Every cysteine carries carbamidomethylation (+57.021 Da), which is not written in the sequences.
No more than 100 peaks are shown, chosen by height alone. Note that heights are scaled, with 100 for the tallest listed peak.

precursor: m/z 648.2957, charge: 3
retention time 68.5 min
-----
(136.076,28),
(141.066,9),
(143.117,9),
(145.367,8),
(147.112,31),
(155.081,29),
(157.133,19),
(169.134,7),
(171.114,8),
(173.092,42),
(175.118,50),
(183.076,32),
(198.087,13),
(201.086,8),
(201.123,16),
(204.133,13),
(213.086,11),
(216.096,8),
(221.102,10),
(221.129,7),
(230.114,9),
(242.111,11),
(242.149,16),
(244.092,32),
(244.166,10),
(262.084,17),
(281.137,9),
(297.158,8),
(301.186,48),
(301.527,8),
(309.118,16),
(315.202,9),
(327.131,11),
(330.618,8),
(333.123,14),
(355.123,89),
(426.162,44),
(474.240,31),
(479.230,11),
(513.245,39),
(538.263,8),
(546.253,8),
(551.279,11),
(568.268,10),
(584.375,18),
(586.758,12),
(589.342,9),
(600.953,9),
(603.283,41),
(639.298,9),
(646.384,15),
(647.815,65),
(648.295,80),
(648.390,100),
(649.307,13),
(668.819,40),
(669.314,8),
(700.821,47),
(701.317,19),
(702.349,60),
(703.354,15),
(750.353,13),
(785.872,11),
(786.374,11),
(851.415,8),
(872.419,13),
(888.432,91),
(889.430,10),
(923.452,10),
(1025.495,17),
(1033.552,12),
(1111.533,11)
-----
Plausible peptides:
#1 EAGDAVVEM[Oxidation]HWVEGQNR [firm, 99%]
Formula: C81H123N25O29S | Precursor mass error: +0.7 ppm | From protein: RNA N(6)-adenosine-methyltransferase METTL16 (Mettl16, Q9CQG2) | Residues: 517-533 | Measured neutral mass: 1941.865 Da | Order not shown by the fragments: E1-A2, G3-D4, V7-E8, G14-N16
Peak assignments: 143.117 (int(AV-CO)) | 171.114 (int(AV)) | 173.092 (a2) | 175.118 (y1) | 183.076 (b2-H2O) | 201.086 (b2) | 230.114 (a3) | 244.092 (int(AGD)) | 355.123 (b4-H2O) | 426.162 (b5-H2O) | 474.240 (y4) | 513.245 (y8++) | 586.758 (y9++) | 603.283 (y5) | 648.295 (precursor+++) | 668.819 (y11-CH4SO++) | 669.314 (y11-CH4SO++ isotope) | 700.821 (y11++) | 701.317 (y11++ isotope) | 702.349 (y6) | 703.354 (y6 isotope) | 750.353 (y12++) | 785.872 (y13++) | 786.374 (y13++ isotope) | 888.432 (y7) | 889.430 (y7 isotope) | 1025.495 (y8)

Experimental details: The sample analysed here came from Mus musculus. The study asks how Anks3 mediates cilia-dependent polycystin signaling in the kidney. Anks3 was immunoprecipitated from primary kidney cell cultures of an inducible Pkd1 conditional mouse line, with (Pkd1 knockout) or without (wild type) in vitro doxycycline induction, three mice each. The Anks3 interactors and phosphorylation changes were compared by label-free proteomics. Recorded for this sample: strain: Pkd1 flox/flox; Pax8rtTA; TetOCre; material: primary kidney cell culture; extract: anti-Anks3 immunoprecipitate, 75 kDa gel band. Protease used: trypsin. Spectra from Q Exactive Plus.